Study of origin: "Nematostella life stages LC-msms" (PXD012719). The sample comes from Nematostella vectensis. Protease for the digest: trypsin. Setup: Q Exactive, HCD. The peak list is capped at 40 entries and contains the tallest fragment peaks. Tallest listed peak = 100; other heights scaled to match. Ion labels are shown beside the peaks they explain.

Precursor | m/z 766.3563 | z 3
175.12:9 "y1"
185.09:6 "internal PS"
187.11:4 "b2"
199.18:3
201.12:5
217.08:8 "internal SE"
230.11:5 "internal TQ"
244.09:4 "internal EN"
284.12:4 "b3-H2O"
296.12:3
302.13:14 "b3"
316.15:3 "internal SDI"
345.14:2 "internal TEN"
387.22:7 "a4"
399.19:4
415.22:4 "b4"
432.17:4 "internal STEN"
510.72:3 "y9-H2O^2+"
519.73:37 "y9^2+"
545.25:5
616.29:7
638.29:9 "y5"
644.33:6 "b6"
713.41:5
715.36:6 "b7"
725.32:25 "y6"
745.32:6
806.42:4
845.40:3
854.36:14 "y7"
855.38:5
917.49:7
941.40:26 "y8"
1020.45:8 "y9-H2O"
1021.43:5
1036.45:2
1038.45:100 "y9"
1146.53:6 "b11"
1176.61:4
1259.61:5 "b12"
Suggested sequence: VSDITQASTENLPSESGNYER (confidence 0.99)
PTMs: none | Formula: C94H149N27O40 | Monoisotopic mass: 2296.0455 Da | Error: +0.7 ppm | Cleavages seen: 12 of 20 | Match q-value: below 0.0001 | Protein match: Uncharacterized protein (NEMVEDRAFT_v1g242829, A7S4P3) | Observed mass: 2296.047 Da | Residues the ladder does not order: V1-S2, T5-Q6, S8-N11, G17-E20